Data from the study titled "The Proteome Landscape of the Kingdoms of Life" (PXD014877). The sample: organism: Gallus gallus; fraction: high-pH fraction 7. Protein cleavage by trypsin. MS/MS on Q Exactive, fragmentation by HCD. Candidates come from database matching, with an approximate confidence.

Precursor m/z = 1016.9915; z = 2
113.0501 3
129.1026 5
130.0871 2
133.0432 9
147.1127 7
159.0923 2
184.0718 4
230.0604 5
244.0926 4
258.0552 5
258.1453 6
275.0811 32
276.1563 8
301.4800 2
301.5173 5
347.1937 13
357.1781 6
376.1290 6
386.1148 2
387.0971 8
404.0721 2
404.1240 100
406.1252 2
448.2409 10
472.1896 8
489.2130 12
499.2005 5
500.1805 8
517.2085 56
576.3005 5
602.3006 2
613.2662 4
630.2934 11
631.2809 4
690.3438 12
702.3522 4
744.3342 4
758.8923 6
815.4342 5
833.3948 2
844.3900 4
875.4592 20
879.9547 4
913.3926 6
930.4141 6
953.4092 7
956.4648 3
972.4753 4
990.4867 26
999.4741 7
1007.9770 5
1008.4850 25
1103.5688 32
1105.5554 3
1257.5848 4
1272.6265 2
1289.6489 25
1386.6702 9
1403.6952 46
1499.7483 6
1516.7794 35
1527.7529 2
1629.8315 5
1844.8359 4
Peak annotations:
y1 147.1127
y2 276.1563
y3 347.1937
y4 448.2409
y5 576.3005
y6 690.3438
y7 875.4592
y8 990.4867
y9 1103.5688
y10 1289.6489
y11 1403.6952
y11^2 702.3522
y12 1516.7794
y12^2 758.8923
y13^2 815.4342
y14^2 879.9547
b2 275.0811
b3 404.1240
b4 517.2085
b5 630.2934
b6 744.3342
b7 930.4141
y1-H2O 129.1026
y1-NH3 130.0871
y2-H2O 258.1453
y8-H2O 972.4753
y10-NH3 1272.6265
y11-NH3 1386.6702
y12-NH3 1499.7483
b2-NH3 258.0552
b3-H2O 386.1148
b3-NH3 387.0971
b4-H2O 499.2005
b4-NH3 500.1805
b5-NH3 613.2662
b7-NH3 913.3926
a1 133.0432
a3 376.1290
a4 489.2130
a5 602.3006
precursor-NH3^2 1008.4850
internal NE 244.0926
internal NEI 357.1781
imm W 159.0923
Putative peptide: C(+57.02)NEIINWLDK(+57.02)NQTAEK [probable]
Modifications: carbamidomethylation on C1 and carbamidomethylation on K10 | Formula: C86H137N25O30S | Calculated monoisotopic mass: 2031.9684 Da | Matched intensity: 88% | Backbone bonds with an ion: 14 of 15